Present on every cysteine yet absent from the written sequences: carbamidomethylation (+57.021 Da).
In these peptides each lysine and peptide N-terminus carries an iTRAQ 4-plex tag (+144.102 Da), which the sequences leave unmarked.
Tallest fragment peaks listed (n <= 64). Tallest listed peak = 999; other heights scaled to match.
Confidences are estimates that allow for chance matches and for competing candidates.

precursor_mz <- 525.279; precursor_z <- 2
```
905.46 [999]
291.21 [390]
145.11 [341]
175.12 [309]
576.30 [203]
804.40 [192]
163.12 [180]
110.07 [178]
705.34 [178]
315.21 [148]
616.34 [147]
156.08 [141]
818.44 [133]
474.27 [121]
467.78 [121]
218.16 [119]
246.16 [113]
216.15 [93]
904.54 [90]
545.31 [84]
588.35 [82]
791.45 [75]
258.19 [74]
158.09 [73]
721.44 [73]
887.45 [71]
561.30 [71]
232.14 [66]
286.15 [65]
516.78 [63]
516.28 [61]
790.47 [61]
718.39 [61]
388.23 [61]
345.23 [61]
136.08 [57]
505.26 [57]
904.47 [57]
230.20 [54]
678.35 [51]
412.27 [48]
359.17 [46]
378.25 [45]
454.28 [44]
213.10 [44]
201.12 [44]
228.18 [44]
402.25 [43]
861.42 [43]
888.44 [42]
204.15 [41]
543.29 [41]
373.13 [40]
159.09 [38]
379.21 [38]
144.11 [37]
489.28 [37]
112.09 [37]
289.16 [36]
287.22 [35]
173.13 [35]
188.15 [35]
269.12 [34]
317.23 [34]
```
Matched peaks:
* 175.12 = y_1
* 505.26 = y_4
* 705.34 = y_6
* 804.40 = y_7
* 246.16 = b_1
* 345.23 = b_2
* 474.27 = b_3
* 545.31 = b_4
* 616.34 = b_5
* 158.09 = y_1-NH3
* 286.15 = y_2-NH3
* 218.16 = a_1
* 317.23 = a_2
* 588.35 = a_5
* 516.28 = prec-H2O 2+
* 112.09 = imm(R-NH3)
* 145.11 = cleaved tag
* 516.78 = prec-H2O 2+ 13C
ID: TVEAAMQR
Match probability: 99%
Alternative assignments: none
Chemical formula: C40[13C]3H76N13[15N]O14S
Monoisotopic mass: 1048.5457 Da
Share of listed intensity explained: 33%
Backbone bonds with an ion: 6 of 7
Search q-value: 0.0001
Taxon: Mus musculus
Residues the ladder does not order: M6-Q7

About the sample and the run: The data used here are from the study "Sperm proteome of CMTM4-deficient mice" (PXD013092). Sample organism: Mus musculus. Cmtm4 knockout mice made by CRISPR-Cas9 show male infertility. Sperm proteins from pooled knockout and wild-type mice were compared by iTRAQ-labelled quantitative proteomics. Conditions of this sample: material: sperm; itraq mix: Cmtm4 knockout and wild type. Proteins were subjected to digestion with trypsin. Instrument | Q Exactive.